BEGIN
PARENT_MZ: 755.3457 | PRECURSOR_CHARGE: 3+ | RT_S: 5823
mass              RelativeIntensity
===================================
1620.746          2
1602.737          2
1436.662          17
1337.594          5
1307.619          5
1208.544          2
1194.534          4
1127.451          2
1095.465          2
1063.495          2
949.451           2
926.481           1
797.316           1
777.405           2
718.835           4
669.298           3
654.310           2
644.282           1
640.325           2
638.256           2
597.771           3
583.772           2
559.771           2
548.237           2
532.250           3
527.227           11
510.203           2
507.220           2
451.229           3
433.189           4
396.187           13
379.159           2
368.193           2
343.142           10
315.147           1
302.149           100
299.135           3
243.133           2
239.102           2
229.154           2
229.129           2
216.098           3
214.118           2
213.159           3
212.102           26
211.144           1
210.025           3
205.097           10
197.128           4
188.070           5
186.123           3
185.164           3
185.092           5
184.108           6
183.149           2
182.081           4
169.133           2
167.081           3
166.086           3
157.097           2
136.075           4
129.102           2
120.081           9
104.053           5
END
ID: VPISGWHGDNMLEPSPNMPW (0.99)
Monoisotopic mass: 2263.0190 Da
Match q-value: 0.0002
Protein: Elongation factor 1-alpha 2 (EEF1A2, Q05639)
Neutral mass: 2263.015 Da
Stretches of unproven order: V1-P2, I3-H7, G8-D9, P14-S15, P16-N17
Peak assignments: 104.053: Imm-M, 157.097: internal PS-CO, 167.081: internal PS-H2O, 169.133: a_2, 183.149: internal PI-CO, 184.108: internal PN-CO, 185.092: internal PS, 197.128: b_2, 205.097: y_1, 211.144: internal PI, 212.102: internal PN, 243.133: internal LE, 299.135: internal SPN, 302.149: y_2, 343.142: internal PNM, 396.187: internal PSPN, 433.189: y_3, 527.227: internal PSPNM, 532.250: b_10(2+), 597.771: b_11(2+), 644.282: y_5, 654.310: b_12(2+), 718.835: b_13(2+), 777.405: b_7, 949.451: b_9, 1063.495: b_10, 1194.534: b_11, 1307.619: b_12, 1436.662: b_13, 1602.737: b_15-H2O, 1620.746: b_15

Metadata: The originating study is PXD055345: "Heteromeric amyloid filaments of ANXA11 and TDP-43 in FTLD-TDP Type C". Derived from Homo sapiens. Sample details: material: prefrontal cortex, sarkosyl-insoluble filament extract; clinical group: FTLD-TDP type C; extract: sarkosyl-insoluble, chymotrypsin digest; fraction: 2. The digest was prepared with chymotrypsin. The peptide ions were fragmented by HCD; the mass spectrometer was Q Exactive Plus.